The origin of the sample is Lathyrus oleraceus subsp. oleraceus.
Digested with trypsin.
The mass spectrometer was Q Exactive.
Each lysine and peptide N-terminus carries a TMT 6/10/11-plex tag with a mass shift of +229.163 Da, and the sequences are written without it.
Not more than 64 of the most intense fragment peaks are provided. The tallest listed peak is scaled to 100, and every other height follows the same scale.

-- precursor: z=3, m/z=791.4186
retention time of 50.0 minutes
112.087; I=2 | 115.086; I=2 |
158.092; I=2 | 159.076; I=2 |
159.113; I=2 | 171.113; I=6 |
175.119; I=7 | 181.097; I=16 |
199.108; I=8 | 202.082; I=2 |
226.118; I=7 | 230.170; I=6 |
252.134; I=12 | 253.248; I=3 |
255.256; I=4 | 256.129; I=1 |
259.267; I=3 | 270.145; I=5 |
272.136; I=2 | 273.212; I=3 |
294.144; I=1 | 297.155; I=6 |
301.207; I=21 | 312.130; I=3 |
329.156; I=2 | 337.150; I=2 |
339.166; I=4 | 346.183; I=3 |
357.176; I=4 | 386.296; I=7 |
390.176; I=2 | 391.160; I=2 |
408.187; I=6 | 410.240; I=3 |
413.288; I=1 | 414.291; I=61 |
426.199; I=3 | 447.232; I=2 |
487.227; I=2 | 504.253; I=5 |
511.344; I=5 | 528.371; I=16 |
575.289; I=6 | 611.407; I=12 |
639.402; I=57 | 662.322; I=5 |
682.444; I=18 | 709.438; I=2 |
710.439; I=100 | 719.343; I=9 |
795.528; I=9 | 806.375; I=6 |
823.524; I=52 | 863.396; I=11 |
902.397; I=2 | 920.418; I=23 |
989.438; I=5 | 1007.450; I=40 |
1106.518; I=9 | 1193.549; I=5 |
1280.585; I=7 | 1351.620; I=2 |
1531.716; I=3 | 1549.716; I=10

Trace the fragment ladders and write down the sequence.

Precursor (3+) at m/z 791.4186: neutral mass 2371.234 Da.

The y series is read from the C-terminus and starts from water plus a proton (19.018):
y1 175.119: +156.101 = R
y3 346.183: +171.064 = maybe G + N; order not shown
y4 447.232: +101.049 = T
y5 504.253: +57.021 = G
y6 575.289: +71.036 = A
y7 662.322: +87.033 = S
y8 719.343: +57.021 = G
y9 806.375: +87.032 = S
y10 863.396: +57.021 = G
y11 920.418: +57.022 = G
y12 1007.450: +87.032 = S
y13 1106.518: +99.068 = V
y14 1193.549: +87.031 = S
y15 1280.585: +87.036 = S
y16 1351.620: +71.035 = A
y18 1549.716: +198.096 = maybe P + T; order not shown
Subtract the last y ion from the whole peptide (MH+): 822.53 = residues not identified by this step

b series, read from the N-terminus, starting from a proton (1.007):
b1 301.207: +300.200 = A with the terminal +229.16
b2 414.291: +113.084 = L/I
b3 511.344: +97.053 = P
b4 639.402: +128.058 = Q
b5 710.439: +71.037 = A
b6 823.524: +113.085 = L/I

The steps fix ALPQAL[198.096]ASSVSGGSGSAGT[171.064]R, where a mass stands for residues that they leave open. Mass does not tell L from I, so L stands for either.

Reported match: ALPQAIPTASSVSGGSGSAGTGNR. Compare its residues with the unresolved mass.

198.096: PT, 198.100 by calculation
171.064: GN, 171.064 by calculation
Total: 2371.229 Da calculated, 2371.234 Da from the precursor.

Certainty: high, 99%
Fragment matches: 112.087 [imm(R-17)] | 158.092 [y1-17] | 159.076 [int. AS] | 171.113 [int. PT-28] | 175.119 [y1] | 181.097 [int. PT-18] | 199.108 [int. PT] | 202.082 [int. SGG] | 226.118 [int. PQ] | 230.170 [tag ion] | 252.134 [int. PTA-18] | 270.145 [int. PTA] | 272.136 [y2-17] | 273.212 [a1] | 297.155 [int. PQA] | 301.207 [b1] | 329.156 [y3-17] | 346.183 [y3] | 357.176 [int. PTAS] | 386.296 [a2] | 410.240 [int. LPQA] | 414.291 [b2] | 447.232 [y4] | 487.227 [y5-17] | 504.253 [y5] | 511.344 [b3] | 575.289 [y6] | 611.407 [a4] | 639.402 [b4] | 662.322 [y7] | 682.444 [a5] | 710.439 [b5] | 719.343 [y8] | 795.528 [a6] | 806.375 [y9] | 823.524 [b6] | 863.396 [y10] | 920.418 [y11] | 989.438 [y12-18] | 1007.450 [y12] | 1106.518 [y13] | 1193.549 [y14] | 1280.585 [y15] | 1351.620 [y16] | 1531.716 [y18-18] | 1549.716 [y18]